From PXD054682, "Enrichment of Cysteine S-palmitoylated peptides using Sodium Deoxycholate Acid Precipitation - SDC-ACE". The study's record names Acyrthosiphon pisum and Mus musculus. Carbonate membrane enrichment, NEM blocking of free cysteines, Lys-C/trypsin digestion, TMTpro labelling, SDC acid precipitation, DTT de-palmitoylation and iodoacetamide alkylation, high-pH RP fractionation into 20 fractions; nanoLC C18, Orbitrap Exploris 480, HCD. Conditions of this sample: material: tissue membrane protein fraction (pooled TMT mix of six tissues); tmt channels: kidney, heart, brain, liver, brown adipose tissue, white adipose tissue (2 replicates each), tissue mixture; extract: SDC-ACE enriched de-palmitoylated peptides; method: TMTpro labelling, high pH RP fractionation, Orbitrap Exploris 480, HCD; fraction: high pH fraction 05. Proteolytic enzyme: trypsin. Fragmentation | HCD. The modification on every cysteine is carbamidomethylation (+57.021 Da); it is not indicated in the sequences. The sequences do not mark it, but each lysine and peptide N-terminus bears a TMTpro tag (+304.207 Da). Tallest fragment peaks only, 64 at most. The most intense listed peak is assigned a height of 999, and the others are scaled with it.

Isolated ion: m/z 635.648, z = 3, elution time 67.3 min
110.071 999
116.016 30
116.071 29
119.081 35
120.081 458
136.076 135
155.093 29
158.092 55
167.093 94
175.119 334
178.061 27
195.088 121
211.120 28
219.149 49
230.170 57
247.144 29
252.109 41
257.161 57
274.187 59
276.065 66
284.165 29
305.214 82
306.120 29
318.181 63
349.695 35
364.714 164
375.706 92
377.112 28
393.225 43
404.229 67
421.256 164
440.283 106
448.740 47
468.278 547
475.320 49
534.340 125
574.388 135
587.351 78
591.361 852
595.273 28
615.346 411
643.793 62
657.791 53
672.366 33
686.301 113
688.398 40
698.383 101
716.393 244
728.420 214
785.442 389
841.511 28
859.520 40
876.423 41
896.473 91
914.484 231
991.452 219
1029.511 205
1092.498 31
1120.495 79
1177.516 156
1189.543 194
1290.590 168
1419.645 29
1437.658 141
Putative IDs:
1) YFTCDEGHGIFVR, 0.99
Elemental formula: C80[13C]7H126N20[15N]2O24S; Cleavages seen: 12 of 12; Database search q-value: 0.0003; Protein match: Dynactin subunit 1 (Dctn1, O08788); Position in protein: 78-90; Species: Mus musculus; Observed mass: 1903.922 Da; Residues the ladder does not order: none
Peak assignments: y1 at 175.119, y2 at 274.187, y3 at 421.256, y4 at 534.340, y5 at 591.361, y6 at 728.420, y6²⁺ at 364.714, y7 at 785.442, y7²⁺ at 393.225, y8 at 914.484, y9 at 1029.511, y10 at 1189.543, y10²⁺ at 595.273, y11 at 1290.590, y12 at 1437.658, b1 at 468.278, b2 at 615.346, b3 at 716.393, b4 at 876.423, b5 at 991.452, b6 at 1120.495, b7 at 1177.516, b8²⁺ at 657.791, b9²⁺ at 686.301, y1-NH3 at 158.092, y2-NH3 at 257.161, y3-NH3 at 404.229, y8-H2O at 896.473, y8-H2O²⁺ at 448.740, y12-H2O at 1419.645, b3-H2O at 698.383, a1 at 440.283, a2 at 587.351, a3 at 688.398, a6 at 1092.498, internal GH-CO at 167.093, internal GH at 195.088, internal FV-CO at 219.149, internal FV at 247.144, internal GHG at 252.109, internal CD at 276.065, internal GIF at 318.181, internal TCD at 377.112, immonium H at 110.071, immonium F at 120.081, immonium Y at 136.076, whole tag at 305.214